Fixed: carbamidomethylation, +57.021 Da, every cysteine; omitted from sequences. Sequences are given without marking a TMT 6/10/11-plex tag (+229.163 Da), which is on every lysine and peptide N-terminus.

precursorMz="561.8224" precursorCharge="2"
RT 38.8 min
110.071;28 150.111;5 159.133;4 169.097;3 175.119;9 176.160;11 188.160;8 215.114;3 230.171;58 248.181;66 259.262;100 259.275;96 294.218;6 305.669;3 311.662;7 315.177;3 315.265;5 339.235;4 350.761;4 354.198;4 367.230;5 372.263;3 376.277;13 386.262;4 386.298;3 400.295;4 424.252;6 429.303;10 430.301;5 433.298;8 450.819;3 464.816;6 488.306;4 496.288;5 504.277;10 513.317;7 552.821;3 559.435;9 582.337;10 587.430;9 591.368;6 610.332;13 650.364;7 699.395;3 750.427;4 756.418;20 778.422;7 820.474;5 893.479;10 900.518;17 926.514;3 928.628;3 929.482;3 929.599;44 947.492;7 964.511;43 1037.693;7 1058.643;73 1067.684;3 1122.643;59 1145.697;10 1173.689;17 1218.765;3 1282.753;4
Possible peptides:
#1 HGWPAIGR (highly likely, 90%)
PTMs: only the fixed ones | Calculated mass: 1121.6297 Da | Share of listed intensity explained: 27% | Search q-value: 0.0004 | Source protein: Aspartate-proton symporter (yveA, O07002) | Position in protein: 265-272 | Species: Bacillus subtilis | Residues whose order the peaks leave open: I6-G7
Annotation:
110.071;28(H immonium) 150.111;5(unassigned) 159.133;4(unassigned) 169.097;3(unassigned) 175.119;9(y1) 176.160;11(unassigned) 188.160;8(unassigned) 215.114;3(y2-NH3) 230.171;58(cleaved tag) 248.181;66(unassigned) 259.262;100(unassigned) 259.275;96(unassigned) 294.218;6(unassigned) 305.669;3(unassigned) 311.662;7(unassigned) 315.177;3(unassigned) 315.265;5(unassigned) 339.235;4(a1) 350.761;4(unassigned) 354.198;4(b4++) 367.230;5(b1) 372.263;3(unassigned) 376.277;13(unassigned) 386.262;4(unassigned) 386.298;3(unassigned) 400.295;4(unassigned) 424.252;6(b2) 429.303;10(unassigned) 430.301;5(unassigned) 433.298;8(unassigned) 450.819;3(unassigned) 464.816;6(unassigned) 488.306;4(unassigned) 496.288;5(y5-NH3) 504.277;10(unassigned) 513.317;7(y5) 552.821;3(parent-H2O++) 559.435;9(unassigned) 582.337;10(a3) 587.430;9(unassigned) 591.368;6(unassigned) 610.332;13(b3) 650.364;7(unassigned) 699.395;3(y6) 750.427;4(a5) 756.418;20(y7) 778.422;7(b5) 820.474;5(unassigned) 893.479;10(unassigned) 900.518;17(unassigned) 926.514;3(unassigned) 928.628;3(unassigned) 929.482;3(unassigned) 929.599;44(unassigned) 947.492;7(unassigned) 964.511;43(unassigned) 1037.693;7(unassigned) 1058.643;73(unassigned) 1067.684;3(unassigned) 1122.643;59(parent) 1145.697;10(unassigned) 1173.689;17(unassigned) 1218.765;3(unassigned) 1282.753;4(unassigned)

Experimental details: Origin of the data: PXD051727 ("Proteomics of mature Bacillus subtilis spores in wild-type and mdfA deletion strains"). The specimen is from Bacillus subtilis PY79. Conditions of this sample: strain: PY79; material: mature spores; extract: high pH reversed-phase peptide fraction; fraction: 7. Protease used: trypsin. What were the spectra measured on? Orbitrap Fusion.